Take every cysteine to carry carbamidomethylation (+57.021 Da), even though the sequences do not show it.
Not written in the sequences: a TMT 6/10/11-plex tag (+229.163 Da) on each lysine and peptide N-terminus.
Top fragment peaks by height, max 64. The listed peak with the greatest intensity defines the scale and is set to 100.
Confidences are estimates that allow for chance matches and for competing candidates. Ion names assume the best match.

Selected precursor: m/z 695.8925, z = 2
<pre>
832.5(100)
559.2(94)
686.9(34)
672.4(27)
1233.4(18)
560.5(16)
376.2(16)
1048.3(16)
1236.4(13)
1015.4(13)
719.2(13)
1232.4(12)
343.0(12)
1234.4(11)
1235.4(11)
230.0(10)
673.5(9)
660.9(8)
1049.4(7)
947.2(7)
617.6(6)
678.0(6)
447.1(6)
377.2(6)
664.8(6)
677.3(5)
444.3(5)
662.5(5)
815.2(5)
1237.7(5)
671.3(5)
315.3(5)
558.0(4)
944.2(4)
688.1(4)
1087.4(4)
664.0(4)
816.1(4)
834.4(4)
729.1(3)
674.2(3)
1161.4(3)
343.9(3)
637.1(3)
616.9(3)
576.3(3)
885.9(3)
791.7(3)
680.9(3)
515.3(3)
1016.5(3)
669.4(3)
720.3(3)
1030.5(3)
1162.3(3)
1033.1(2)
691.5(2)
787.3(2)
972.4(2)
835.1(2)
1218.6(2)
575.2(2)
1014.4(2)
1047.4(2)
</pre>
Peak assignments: [(376.2, "y1"), (447.1, "y2"), (575.2, "y3"), (672.4, "y4"), (832.5, "y5"), (1048.3, "y7"), (343.0, "b1"), (444.3, "b2"), (559.2, "b3"), (719.2, "b4"), (1015.4, "b7"), (815.2, "y5-NH3"), (1030.5, "y7-H2O"), (686.9, "parent-H2O++"), (377.2, "y1 iso1"), (673.5, "y4 iso1"), (720.3, "b4 iso1"), (1016.5, "b7 iso1"), (1049.4, "y7 iso1")]
Interpretation: LTDCPQAK, probability 0.99
PTMs: only the fixed ones | Molecular formula: C54[13C]8H105N13[15N]2O18S | Calculated monoisotopic mass: 1389.7692 Da | Matched intensity: 61% | Cleavages seen: 7 of 7 | Species: Mus musculus | Stretches of unproven order: none

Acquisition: Species in the dataset: Homo sapiens and Mus musculus. Sample conditions: material: hippocampus; tmt channels: Ubqln2 knockout and wild type littermates mixed; method: TMT10-plex SPS-MS3, Orbitrap Fusion; fraction: 6. The protease here was trypsin. Fragmented using CID. Low-resolution MS/MS; allow 0.5 m/z on fragment masses.